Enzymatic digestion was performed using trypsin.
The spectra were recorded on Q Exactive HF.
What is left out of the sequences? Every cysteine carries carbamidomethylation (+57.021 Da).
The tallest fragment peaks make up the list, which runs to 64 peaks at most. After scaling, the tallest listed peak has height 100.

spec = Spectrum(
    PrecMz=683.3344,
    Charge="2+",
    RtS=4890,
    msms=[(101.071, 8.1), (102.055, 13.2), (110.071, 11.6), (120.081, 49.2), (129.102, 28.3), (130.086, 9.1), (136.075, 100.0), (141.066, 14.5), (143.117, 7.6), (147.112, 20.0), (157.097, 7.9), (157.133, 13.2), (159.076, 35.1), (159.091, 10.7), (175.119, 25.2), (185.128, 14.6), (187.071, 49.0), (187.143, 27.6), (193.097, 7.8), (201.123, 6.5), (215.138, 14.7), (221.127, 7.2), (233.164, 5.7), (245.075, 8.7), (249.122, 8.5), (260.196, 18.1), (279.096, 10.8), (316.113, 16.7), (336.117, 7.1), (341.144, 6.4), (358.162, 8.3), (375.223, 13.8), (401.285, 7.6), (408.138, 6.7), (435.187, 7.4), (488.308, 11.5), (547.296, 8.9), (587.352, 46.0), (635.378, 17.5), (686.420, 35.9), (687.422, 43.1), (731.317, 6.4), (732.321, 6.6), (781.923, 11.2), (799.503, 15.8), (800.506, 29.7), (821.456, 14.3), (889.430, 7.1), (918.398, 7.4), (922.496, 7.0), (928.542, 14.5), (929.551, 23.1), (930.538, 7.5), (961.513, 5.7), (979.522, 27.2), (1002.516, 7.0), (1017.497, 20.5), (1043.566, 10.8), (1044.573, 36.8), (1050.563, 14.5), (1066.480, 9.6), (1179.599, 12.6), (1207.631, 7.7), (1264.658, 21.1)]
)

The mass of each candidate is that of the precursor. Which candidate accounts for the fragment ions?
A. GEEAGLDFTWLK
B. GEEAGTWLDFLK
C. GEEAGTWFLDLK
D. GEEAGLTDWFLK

GEEAGTWFLDLK, choice C. Looking at matched b and y ions, we get 8 for A, 10 for B, 12 for C and 8 for D.

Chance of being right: 90%
Ion assignments:
* 147.112 = y1
* 260.196 = y2
* 375.223 = y3
* 488.308 = y4
* 635.378 = y5
* 821.456 = y6
* 922.496 = y7
* 979.522 = y8
* 1050.563 = y9
* 1179.599 = y10
* 187.071 = b2
* 316.113 = b3
* 129.102 = y1-H2O
* 130.086 = y1-NH3
* 961.513 = y8-H2O
* 159.076 = a2
* 102.055 = immonium E
* 120.081 = immonium F
* 159.091 = immonium W